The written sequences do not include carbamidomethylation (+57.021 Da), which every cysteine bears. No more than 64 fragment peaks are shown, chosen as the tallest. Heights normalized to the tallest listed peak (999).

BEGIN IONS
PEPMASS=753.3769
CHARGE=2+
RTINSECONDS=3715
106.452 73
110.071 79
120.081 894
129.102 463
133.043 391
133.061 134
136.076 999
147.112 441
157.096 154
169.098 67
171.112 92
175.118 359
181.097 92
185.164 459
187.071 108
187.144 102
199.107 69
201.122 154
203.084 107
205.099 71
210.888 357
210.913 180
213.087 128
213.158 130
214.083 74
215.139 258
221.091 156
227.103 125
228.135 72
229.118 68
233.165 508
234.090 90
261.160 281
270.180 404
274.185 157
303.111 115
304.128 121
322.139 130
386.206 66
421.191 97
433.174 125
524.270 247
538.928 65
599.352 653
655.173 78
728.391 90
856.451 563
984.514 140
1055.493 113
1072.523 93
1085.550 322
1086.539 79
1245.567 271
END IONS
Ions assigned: 120.081 imm(F) | 599.352 y5 | 856.451 y8 | 233.165 a2 | 133.043 imm(C(cam)) | 175.118 y1 | 1085.550 y10 | 261.160 b2 | 1245.567 y11 | 274.185 y2 | 984.514 y9 | 421.191 b3 | 728.391 y6 | 1086.539 y10 iso1 | 386.206 y3-NH3
What it could be:
1. FICTQGAEPVEVR [99%]
PTMs: only the fixed ones; Explained intensity: 42%; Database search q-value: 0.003

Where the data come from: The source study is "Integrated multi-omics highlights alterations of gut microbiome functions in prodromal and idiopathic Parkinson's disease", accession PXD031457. Experimental condition: organism: human gut metagenome; material: feces. The digestion used trypsin. Run on Q Exactive HF.